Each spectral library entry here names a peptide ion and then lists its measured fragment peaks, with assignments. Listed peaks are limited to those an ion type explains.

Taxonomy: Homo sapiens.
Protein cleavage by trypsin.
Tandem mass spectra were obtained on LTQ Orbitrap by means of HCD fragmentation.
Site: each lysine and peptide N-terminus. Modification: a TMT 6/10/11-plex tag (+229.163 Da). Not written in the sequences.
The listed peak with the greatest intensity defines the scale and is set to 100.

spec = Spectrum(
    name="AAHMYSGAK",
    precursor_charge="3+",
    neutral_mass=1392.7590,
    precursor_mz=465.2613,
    m_z=[110.071,136.076,230.170,255.156,273.212,301.208,320.676,344.250,372.245,376.276,447.313,481.309,504.335,509.303,573.356,591.367,612.351,640.343,754.430,885.466],
    rel=[87.79,45.97,42.29,62.89,7.20,21.18,4.20,17.44,100.00,29.52,10.79,30.62,30.27,92.72,2.65,50.98,2.52,6.88,15.59,2.20],
    ion=["imm. H","imm. Y","whole tag","b3++","a1","b1","b4++","a2","b2","y1","y2","a3","y3","b3","y4-H2O","y4","a4","b4","y5","y6"]
)
Probability correct: 99%

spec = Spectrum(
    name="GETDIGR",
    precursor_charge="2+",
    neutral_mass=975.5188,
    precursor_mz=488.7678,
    m_z=[112.087,157.108,158.092,171.113,175.119,215.114,230.170,232.140,287.192,328.197,345.225,388.240,416.234,460.248,499.272,517.282,561.299,614.301,632.309,717.401,745.395],
    rel=[12.03,2.29,23.93,2.82,53.61,18.14,25.48,11.06,5.19,6.31,79.37,6.66,13.88,2.60,3.08,9.69,5.10,3.54,100.00,2.59,5.13],
    ion=["imm. R-NH3","y1-H2O","y1-NH3","internal-IG","y1","y2-NH3","whole tag","y2","b1","y3-NH3","y3","a2","b2","y4","b3-H2O","b3","y5","b4-H2O","b4","a5","b5"]
)
Probability correct: 99%